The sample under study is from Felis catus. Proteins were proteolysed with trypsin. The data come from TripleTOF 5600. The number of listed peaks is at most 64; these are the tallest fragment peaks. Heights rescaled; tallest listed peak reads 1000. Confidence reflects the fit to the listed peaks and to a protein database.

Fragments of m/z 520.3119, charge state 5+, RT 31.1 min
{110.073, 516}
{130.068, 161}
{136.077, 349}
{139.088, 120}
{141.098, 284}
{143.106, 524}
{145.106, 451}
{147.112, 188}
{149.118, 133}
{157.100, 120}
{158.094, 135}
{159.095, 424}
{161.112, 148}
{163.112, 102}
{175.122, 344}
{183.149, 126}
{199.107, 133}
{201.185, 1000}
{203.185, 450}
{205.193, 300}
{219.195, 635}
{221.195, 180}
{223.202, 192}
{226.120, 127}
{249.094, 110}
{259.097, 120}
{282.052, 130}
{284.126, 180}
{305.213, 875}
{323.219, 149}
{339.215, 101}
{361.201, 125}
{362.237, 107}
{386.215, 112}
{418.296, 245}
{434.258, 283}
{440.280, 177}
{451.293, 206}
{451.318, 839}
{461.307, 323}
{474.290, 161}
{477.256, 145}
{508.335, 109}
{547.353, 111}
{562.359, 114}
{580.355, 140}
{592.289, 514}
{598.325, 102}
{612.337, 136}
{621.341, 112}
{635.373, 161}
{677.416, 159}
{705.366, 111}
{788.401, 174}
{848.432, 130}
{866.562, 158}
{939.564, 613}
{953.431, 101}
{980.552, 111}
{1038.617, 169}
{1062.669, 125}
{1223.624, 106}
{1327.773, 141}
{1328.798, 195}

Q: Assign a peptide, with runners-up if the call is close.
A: (itraq8)-GDDITM(ox)VLILPK(itraq8)PEK(itraq8) (confidence 0.99)

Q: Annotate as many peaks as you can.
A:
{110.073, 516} ?
{130.068, 161} ?
{136.077, 349} ?
{139.088, 120} ?
{141.098, 284} ?
{143.106, 524} ?
{145.106, 451} ?
{147.112, 188} ?
{149.118, 133} ?
{157.100, 120} ?
{158.094, 135} ?
{159.095, 424} ?
{161.112, 148} ?
{163.112, 102} ?
{175.122, 344} ?
{183.149, 126} ?
{199.107, 133} ?
{201.185, 1000} ?
{203.185, 450} ?
{205.193, 300} ?
{219.195, 635} ?
{221.195, 180} ?
{223.202, 192} ?
{226.120, 127} ?
{249.094, 110} ?
{259.097, 120} ?
{282.052, 130} ?
{284.126, 180} ?
{305.213, 875} cleaved tag
{323.219, 149} ?
{339.215, 101} y3++
{361.201, 125} ?
{362.237, 107} b1
{386.215, 112} ?
{418.296, 245} ?
{434.258, 283} ?
{440.280, 177} ?
{451.293, 206} ?
{451.318, 839} y1
{461.307, 323} ?
{474.290, 161} ?
{477.256, 145} b2
{508.335, 109} ?
{547.353, 111} ?
{562.359, 114} y2-H2O
{580.355, 140} y2
{592.289, 514} b3
{598.325, 102} ?
{612.337, 136} ?
{621.341, 112} ?
{635.373, 161} ?
{677.416, 159} y3
{705.366, 111} b4
{788.401, 174} b5-H2O
{848.432, 130} ?
{866.562, 158} ?
{939.564, 613} ?
{953.431, 101} ?
{980.552, 111} ?
{1038.617, 169} ?
{1062.669, 125} ?
{1223.624, 106} ?
{1327.773, 141} b10-CH4SO
{1328.798, 195} ?

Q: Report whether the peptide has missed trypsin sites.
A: Missed sites: 0.

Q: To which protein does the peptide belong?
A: Serpin family C member 1 (SERPINC1, A0ABI7WBG2), residues 353 to 367.

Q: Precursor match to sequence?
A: The calculated m/z comes out at 520.3128, for an error of -1.8 ppm.